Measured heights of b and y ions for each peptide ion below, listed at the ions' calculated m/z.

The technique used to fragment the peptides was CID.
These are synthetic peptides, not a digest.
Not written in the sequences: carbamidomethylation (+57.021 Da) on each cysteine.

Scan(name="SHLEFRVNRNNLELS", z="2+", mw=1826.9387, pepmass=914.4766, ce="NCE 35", Mz=[338.18, 467.22, 570.31, 607.83, 614.29, 627.33, 681.37, 684.35, 689.35, 740.89, 745.89, 770.39, 802.43, 805.41, 845.45, 861.96, 869.46, 870.96, 959.49, 983.51, 1058.56, 1139.61, 1214.66, 1361.73], RelativeIntensity=[600, 800, 500, 200, 300, 800, 3798, 1400, 200, 1300, 400, 800, 600, 9999, 600, 4399, 400, 2099, 500, 400, 800, 200, 200, 500], label=["b3+", "b4+", "b9++", "y10++", "b5+", "b10++", "y11++", "b11++", "y6+", "b12++", "y12++", "b6+", "y13++", "b13++", "y7+", "b14++", "b7+", "y14++", "y8+", "b8+", "y9+", "b9+", "y10+", "y11+"])

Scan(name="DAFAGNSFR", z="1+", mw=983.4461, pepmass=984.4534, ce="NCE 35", Mz=[580.28, 651.32, 798.39, 869.43], RelativeIntensity=[100, 100, 200, 9999], label=["y5+", "y6+", "y7+", "y8+"])

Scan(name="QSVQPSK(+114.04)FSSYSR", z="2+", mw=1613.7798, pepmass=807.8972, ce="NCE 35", Mz=[262.15, 315.17, 425.21, 435.23, 443.22, 494.75, 508.76, 512.25, 538.26, 586.79, 595.79, 599.28, 627.31, 650.82, 677.33, 700.35, 720.84, 743.87, 746.35, 869.45, 988.48, 1016.52, 1075.52, 1103.55, 1172.57, 1190.58, 1300.63, 1353.64, 1440.68, 1486.73], RelativeIntensity=[500, 900, 1000, 600, 900, 400, 200, 1000, 600, 9999, 400, 3200, 400, 1000, 100, 1300, 400, 2800, 5000, 800, 1100, 700, 600, 100, 7499, 200, 1500, 200, 200, 100], label=["y2+", "b3+", "y3+", "b7++", "b4+", "y7++", "b8++", "y4+", "y8++", "y9++", "b10++", "y5+", "b6+", "y10++", "b11++", "y11++", "b12++", "y12++", "y6+", "b7+", "y7+", "b8+", "y8+", "b9+", "y9+", "b10+", "y10+", "b11+", "b12+", "y12+"])

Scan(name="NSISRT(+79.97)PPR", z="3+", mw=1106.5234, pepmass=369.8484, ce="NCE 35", Mz=[136.59, 175.12, 185.12, 202.08, 272.17, 279.65, 315.17, 353.67, 369.22, 370.16, 397.19, 402.20, 418.69, 453.73, 467.21, 497.25, 550.24], RelativeIntensity=[200, 6098, 1000, 1899, 1200, 400, 1200, 1200, 600, 200, 6201, 300, 200, 9999, 900, 2300, 100], label=["y2++", "y1+", "y3++", "b2+", "y2+", "b5++", "b3+", "y5++", "y3+", "b6++", "y6++", "b4+", "b7++", "y7++", "b8++", "y8++", "y4+"])

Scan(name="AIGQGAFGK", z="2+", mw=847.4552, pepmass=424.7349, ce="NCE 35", Mz=[147.11, 185.13, 204.13, 242.15, 304.16, 332.67, 351.20, 370.21, 389.22, 479.26, 498.27, 607.32, 645.34, 664.34, 702.36], RelativeIntensity=[200, 2500, 400, 300, 100, 700, 600, 600, 800, 1300, 300, 400, 300, 9999, 200], label=["y1+", "b2+", "y2+", "b3+", "y6++", "y7++", "y3+", "b4+", "y8++", "y5+", "b6+", "y6+", "b7+", "y7+", "b8+"])

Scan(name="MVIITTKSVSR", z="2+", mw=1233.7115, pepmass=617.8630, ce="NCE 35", Mz=[231.12, 262.15, 339.20, 344.20, 361.22, 389.72, 437.76, 446.27, 448.25, 457.28, 502.81, 530.81, 552.34, 558.33, 576.35, 659.38, 677.39, 778.44, 787.47, 874.51, 891.53, 973.58, 1004.61, 1060.61, 1103.68], RelativeIntensity=[2700, 300, 400, 3000, 400, 1100, 100, 3100, 3100, 700, 9999, 400, 1600, 700, 2099, 400, 3401, 9301, 200, 400, 5297, 100, 2800, 300, 200], label=["b2+", "y2+", "y6++", "b3+", "y3+", "y7++", "b8++", "y8++", "y4+", "b4+", "y9++", "b10++", "y10++", "b5+", "y5+", "b6+", "y6+", "y7+", "b7+", "b8+", "y8+", "b9+", "y9+", "b10+", "y10+"])

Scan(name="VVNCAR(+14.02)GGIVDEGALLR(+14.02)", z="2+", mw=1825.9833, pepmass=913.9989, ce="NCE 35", Mz=[302.22, 313.19, 415.30, 473.22, 486.34, 543.36, 544.25, 578.30, 642.82, 671.33, 672.40, 677.89, 706.85, 714.37, 757.91, 763.39, 771.39, 787.43, 814.93, 819.94, 828.41, 864.46, 886.50, 941.50, 999.58, 1040.57, 1056.60, 1113.63, 1155.59, 1284.64, 1341.66, 1412.70, 1525.78, 1638.86], RelativeIntensity=[100, 100, 100, 100, 200, 2300, 700, 200, 200, 400, 8798, 400, 300, 800, 300, 400, 300, 800, 300, 200, 200, 200, 3300, 500, 300, 600, 800, 3200, 9999, 1500, 200, 400, 500, 1500], label=["y2+", "b3+", "y3+", "b4+", "y4+", "y5+", "b5+", "b11++", "b12++", "b13++", "y6+", "y13++", "b14++", "b6+", "y14++", "b15++", "b7+", "y7+", "y15++", "b16++", "b8+", "y16++", "y8+", "b9+", "y9+", "b10+", "y10+", "y11+", "b11+", "b12+", "b13+", "b14+", "b15+", "b16+"])

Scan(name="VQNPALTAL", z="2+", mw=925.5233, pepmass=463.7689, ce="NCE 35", Mz=[132.10, 203.14, 228.13, 304.19, 342.18, 417.27, 510.27, 585.36, 623.35, 699.40, 724.40, 795.44], RelativeIntensity=[100, 1100, 300, 5200, 700, 2099, 2199, 1200, 9999, 200, 2300, 3501], label=["y1+", "y2+", "b2+", "y3+", "b3+", "y4+", "b5+", "y6+", "b6+", "y7+", "b7+", "b8+"])

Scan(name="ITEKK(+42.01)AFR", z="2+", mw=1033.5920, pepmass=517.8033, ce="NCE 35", Mz=[175.12, 215.14, 282.17, 321.69, 322.19, 344.18, 346.22, 357.21, 393.22, 410.74, 430.75, 461.26, 472.28, 563.33, 642.38, 691.42, 713.42, 820.47, 860.49, 921.52], RelativeIntensity=[800, 600, 200, 100, 1000, 300, 1000, 100, 2400, 2500, 500, 9999, 600, 3701, 800, 2500, 500, 3999, 800, 600], label=["y1+", "b2+", "y4++", "b5++", "y2+", "b3+", "y5++", "b6++", "y3+", "y6++", "b7++", "y7++", "b4+", "y4+", "b5+", "y5+", "b6+", "y6+", "b7+", "y7+"])

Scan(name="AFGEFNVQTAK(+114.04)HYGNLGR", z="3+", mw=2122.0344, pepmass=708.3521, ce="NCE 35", Mz=[219.11, 276.13, 345.22, 405.18, 408.71, 459.27, 516.29, 529.78, 552.25, 565.30, 615.82, 654.32, 666.29, 679.35, 729.38, 765.36, 786.41, 804.38, 816.41, 832.89, 859.94, 889.92, 893.42, 924.46, 952.97, 994.46, 1026.51, 1058.55, 1129.59], RelativeIntensity=[600, 300, 100, 800, 600, 100, 800, 1000, 400, 600, 1899, 100, 300, 1700, 1899, 400, 5297, 500, 400, 200, 9999, 100, 300, 1700, 5800, 100, 200, 100, 100], label=["b2+", "b3+", "y3+", "b4+", "y7++", "y4+", "y5+", "y8++", "b5+", "y9++", "y10++", "b11++", "b6+", "y6+", "y12++", "b7+", "y13++", "b13++", "y7+", "b14++", "y14++", "b15++", "b8+", "y15++", "y16++", "b9+", "y17++", "y8+", "y9+"])

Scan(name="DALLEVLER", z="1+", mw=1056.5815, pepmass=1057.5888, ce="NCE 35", Mz=[417.25, 516.31, 542.28, 641.35, 645.36, 754.43, 758.44, 871.52, 883.48, 942.56], RelativeIntensity=[100, 1400, 500, 600, 200, 100, 100, 400, 200, 9999], label=["y3+", "y4+", "b5+", "b6+", "y5+", "b7+", "y6+", "y7+", "b8+", "y8+"])

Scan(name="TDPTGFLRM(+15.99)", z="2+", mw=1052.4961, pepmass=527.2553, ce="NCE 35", Mz=[166.05, 217.08, 322.15, 419.22, 435.24, 444.73, 472.20, 476.73, 582.31, 619.27, 639.33, 732.36, 740.38, 837.43, 888.46], RelativeIntensity=[400, 300, 300, 9999, 300, 100, 100, 200, 200, 200, 500, 100, 200, 700, 700], label=["y1+", "b2+", "y2+", "y7++", "y3+", "b8++", "b5+", "y8++", "y4+", "b6+", "y5+", "b7+", "y6+", "y7+", "b8+"])

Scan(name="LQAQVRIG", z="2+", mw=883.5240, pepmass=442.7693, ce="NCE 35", Mz=[189.12, 242.15, 313.19, 345.22, 348.71, 386.23, 405.25, 540.31, 572.35, 643.39, 696.42, 771.45], RelativeIntensity=[400, 4499, 1000, 1400, 800, 900, 1899, 600, 1500, 9999, 800, 200], label=["y2+", "b2+", "b3+", "y3+", "b6++", "y7++", "b7++", "b5+", "y5+", "y6+", "b6+", "y7+"])

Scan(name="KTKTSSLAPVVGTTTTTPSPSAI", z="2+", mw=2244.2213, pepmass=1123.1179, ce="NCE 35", Mz=[387.22, 474.26, 546.32, 571.31, 633.36, 635.87, 672.36, 686.40, 746.44, 773.40, 787.44, 817.48, 837.97, 874.45, 886.49, 914.53, 930.01, 975.50, 978.54, 1008.55, 1013.60, 1022.05, 1057.57, 1059.07, 1076.55, 1112.67, 1133.57, 1169.69, 1232.64, 1270.74, 1331.71, 1371.78, 1428.76, 1472.83, 1499.80, 1573.88, 1612.88, 1674.93, 1699.91, 1859.01], RelativeIntensity=[2300, 400, 300, 6298, 300, 100, 2300, 100, 2199, 800, 200, 9999, 200, 700, 200, 500, 900, 800, 300, 300, 3798, 1100, 3200, 1100, 400, 4099, 800, 900, 1400, 1100, 100, 900, 5698, 900, 1200, 1500, 300, 5200, 100, 900], label=["y4+", "y5+", "b5+", "y6+", "b6+", "b13++", "y7+", "b14++", "b7+", "y8+", "b16++", "b8+", "b17++", "y9+", "b18++", "b9+", "b19++", "y10+", "b20++", "y21++", "b10+", "b21++", "b22++", "y22++", "y11+", "b11+", "y12+", "b12+", "y13+", "b13+", "y14+", "b14+", "y15+", "b15+", "y16+", "b16+", "y17+", "b17+", "y18+", "b19+"])